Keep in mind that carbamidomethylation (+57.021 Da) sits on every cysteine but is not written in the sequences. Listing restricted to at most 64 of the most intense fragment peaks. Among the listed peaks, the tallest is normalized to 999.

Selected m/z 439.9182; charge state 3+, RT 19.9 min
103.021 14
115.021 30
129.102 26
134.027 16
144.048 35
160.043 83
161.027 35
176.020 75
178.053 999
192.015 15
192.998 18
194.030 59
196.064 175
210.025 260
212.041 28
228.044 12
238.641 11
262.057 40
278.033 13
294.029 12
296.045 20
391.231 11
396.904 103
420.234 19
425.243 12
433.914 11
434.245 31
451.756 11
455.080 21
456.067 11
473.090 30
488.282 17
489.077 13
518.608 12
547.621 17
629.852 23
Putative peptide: RYRPGTVALRE (confidence 60%); alternatively other (confidence 40%)
Fragment ions:
b3 2+	238.641
p-H2O 3+	433.914
p-NH3 3+	434.245
y4	488.282

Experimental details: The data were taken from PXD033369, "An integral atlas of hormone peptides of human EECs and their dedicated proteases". Sample source (organism): Homo sapiens. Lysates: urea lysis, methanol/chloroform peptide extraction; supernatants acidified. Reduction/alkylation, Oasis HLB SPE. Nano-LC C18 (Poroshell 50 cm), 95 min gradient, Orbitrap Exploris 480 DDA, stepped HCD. Conditions of this sample: genotype: CPE knockout. The peptides under study were measured in the absence of a protease digestion step. Instrument | Orbitrap Exploris 480.